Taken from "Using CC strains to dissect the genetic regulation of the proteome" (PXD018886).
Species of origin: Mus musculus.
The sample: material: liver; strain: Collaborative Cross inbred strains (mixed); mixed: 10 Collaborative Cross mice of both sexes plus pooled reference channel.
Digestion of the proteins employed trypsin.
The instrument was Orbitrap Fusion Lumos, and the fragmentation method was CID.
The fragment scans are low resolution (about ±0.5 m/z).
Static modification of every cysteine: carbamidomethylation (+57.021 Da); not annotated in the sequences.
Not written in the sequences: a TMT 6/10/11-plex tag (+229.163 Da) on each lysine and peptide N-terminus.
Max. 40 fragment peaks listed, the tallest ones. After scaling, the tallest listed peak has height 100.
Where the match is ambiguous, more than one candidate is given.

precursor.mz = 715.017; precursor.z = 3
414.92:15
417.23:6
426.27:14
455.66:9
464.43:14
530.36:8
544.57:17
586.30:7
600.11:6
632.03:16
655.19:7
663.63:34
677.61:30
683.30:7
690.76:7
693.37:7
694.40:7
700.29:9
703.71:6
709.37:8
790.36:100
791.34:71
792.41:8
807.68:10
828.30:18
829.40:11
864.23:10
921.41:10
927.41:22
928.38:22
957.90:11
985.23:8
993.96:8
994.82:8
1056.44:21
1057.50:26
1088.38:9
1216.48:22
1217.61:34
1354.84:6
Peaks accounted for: y3 417.23 | b2 426.27 | y7^2 or b6^2 464.43 | y4 530.36 | y8^2 544.57 | b3 586.30 | b9^2 677.61 | b4-NH3 683.30 | y5 693.37 | b4 700.29 | y6 790.36 | b11^2 807.68 | b5 828.30 | b5 iso1 829.40 | b12^2 864.23 | b13^2 921.41 | y7 or b6 927.41 | b14^2 985.23 | b7 1056.44 | y9 or b8 1216.48
Interpretation: PVCNQVECHPYLNQR, probability 99%
PTMs: only the fixed ones
Molecular formula: C88[13C]4H144N27[15N]O27S2
Monoisotopic mass: 2142.0302 Da
Explained intensity: 53%
Bond coverage: 11 of 14
Precursor neutral mass: 2142.029 Da